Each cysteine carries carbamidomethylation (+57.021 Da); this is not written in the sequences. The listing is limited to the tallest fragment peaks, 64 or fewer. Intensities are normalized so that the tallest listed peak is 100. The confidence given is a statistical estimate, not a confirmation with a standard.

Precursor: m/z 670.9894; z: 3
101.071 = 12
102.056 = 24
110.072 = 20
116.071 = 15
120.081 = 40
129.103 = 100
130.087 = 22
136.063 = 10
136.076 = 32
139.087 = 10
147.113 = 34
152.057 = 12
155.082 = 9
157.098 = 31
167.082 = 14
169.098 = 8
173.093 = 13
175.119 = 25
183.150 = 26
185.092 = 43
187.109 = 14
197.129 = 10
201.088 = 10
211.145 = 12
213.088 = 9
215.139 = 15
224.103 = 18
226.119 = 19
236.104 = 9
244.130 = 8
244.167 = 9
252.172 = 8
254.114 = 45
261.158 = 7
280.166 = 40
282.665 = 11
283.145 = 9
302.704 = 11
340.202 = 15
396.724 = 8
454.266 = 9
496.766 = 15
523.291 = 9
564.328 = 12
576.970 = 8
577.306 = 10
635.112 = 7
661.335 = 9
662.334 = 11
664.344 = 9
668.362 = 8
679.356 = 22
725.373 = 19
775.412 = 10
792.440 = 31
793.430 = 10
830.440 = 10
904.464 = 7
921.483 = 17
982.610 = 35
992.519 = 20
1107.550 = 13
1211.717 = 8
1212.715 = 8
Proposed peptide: SPS[Phospho]PLKDVDAELDRFNK
ID confidence: 85%
Other candidates: S[Phospho]PSPLKDVDAELDRFNK - 15%
Modifications: phosphorylation on S3
Molecular formula: C84H136N23O32P
Explained intensity: 61%
Neutral mass: 2009.946 Da
Peaks accounted for under the best match: 129.103: y1-H2O, 254.114: b3-H3PO4, 185.092: b2, 120.081: imm. F, 147.113: y1, 792.440: y6, 157.098: a2, 183.150: int PL-CO, 102.056: imm. E, 130.087: y1-NH3, 679.356: y5, 992.519: y8, 725.373: y12++, 921.483: y7, 496.766: y8++, 167.082: b2-H2O, 1107.550: y9, 173.093: int AE-CO, 564.328: y4, 211.145: int PL, 282.665: y4++, 662.334: y5-NH3, 775.412: y6-NH3, 793.430: y6 13C, 830.440: y14++, 201.088: int AE, 454.266: int PLKD, 661.335: y11++, 244.130: y2-NH3, 668.362: int PLKDVD, 396.724: y6++, 261.158: y2, 904.464: y7-NH3

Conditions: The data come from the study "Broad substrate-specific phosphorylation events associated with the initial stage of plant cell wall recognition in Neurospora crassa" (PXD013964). The specimen is from Neurospora crassa. The sample: strain: FGSC 2489; genotype: wild type; medium: Vogel's salts, pre-grown on 2% sucrose; treatment: cellobiose; dose: 0.5%; time: 2 minute; extract: IMAC phosphopeptide enrichment. Instrument = Q Exactive.